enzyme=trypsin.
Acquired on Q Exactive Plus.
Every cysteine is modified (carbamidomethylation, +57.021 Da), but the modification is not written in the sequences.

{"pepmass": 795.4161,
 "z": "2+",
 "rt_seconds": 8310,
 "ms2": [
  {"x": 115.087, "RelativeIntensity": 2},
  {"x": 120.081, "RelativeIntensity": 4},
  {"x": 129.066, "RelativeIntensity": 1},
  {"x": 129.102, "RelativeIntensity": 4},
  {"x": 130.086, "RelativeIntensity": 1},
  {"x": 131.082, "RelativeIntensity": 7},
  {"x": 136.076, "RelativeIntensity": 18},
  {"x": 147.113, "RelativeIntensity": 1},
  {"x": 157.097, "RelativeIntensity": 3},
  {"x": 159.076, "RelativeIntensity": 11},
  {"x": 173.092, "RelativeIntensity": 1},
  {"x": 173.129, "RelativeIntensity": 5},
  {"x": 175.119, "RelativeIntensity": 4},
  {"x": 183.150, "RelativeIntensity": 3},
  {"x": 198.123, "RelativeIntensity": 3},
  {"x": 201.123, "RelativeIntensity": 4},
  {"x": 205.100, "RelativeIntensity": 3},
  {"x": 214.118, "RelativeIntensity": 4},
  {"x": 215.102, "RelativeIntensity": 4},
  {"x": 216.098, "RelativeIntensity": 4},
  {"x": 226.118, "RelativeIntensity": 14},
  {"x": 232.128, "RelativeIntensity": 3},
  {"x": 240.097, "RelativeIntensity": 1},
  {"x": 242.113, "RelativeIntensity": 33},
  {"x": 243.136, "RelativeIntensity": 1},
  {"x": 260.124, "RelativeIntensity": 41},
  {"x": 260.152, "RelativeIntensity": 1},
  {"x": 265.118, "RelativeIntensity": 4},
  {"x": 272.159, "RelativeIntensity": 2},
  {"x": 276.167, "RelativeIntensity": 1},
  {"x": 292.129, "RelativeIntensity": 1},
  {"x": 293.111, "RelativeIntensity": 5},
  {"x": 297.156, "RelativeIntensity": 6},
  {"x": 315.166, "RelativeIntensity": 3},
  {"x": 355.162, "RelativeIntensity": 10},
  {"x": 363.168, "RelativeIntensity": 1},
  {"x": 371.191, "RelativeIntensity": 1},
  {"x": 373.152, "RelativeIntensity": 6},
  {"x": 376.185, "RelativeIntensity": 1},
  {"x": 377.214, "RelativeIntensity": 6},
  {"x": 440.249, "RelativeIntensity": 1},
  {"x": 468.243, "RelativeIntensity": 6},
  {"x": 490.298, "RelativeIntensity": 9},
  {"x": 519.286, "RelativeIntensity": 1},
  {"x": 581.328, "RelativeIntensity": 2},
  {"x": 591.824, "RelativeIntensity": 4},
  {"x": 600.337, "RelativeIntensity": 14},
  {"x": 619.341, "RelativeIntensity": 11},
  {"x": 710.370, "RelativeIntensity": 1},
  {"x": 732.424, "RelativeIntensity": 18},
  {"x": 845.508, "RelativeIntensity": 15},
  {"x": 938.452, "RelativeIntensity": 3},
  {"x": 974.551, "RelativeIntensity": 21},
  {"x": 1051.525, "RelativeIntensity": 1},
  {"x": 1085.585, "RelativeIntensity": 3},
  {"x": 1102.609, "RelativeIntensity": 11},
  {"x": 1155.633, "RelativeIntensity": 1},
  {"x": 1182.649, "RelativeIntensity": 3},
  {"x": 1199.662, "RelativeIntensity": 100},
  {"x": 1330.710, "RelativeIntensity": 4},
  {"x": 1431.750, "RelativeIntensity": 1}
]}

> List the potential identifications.
SATMPQEILELTTR (99%)

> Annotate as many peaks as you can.
131.082 (a2), 159.076 (b2), 173.092 (AT internal), 175.119 (y1), 198.123 (PQ-CO internal), 226.118 (PQ internal), 232.128 (a3), 242.113 (b3-H2O), 243.136 (EI internal), 260.124 (b3), 276.167 (y2), 355.162 (PQE internal), 371.191 (QEI internal), 373.152 (b4-H2O), 377.214 (y3), 468.243 (PQEI internal), 490.298 (y4), 581.328 (PQEIL internal), 591.824 (y10-NH3++), 600.337 (y10++), 619.341 (y5), 710.370 (PQEILE internal), 732.424 (y6), 845.508 (y7), 974.551 (y8), 1085.585 (y9-NH3), 1102.609 (y9), 1199.662 (y10), 1330.710 (y11), 1431.750 (y12)

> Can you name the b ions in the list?
b2 and b3.

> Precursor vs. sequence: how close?
The computed m/z is 795.4138; the error is therefore +2.9 ppm.

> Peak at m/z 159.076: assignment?
m/z 159.076 is labelled b2, which refers to the first 2 residues (SA), charge 1+.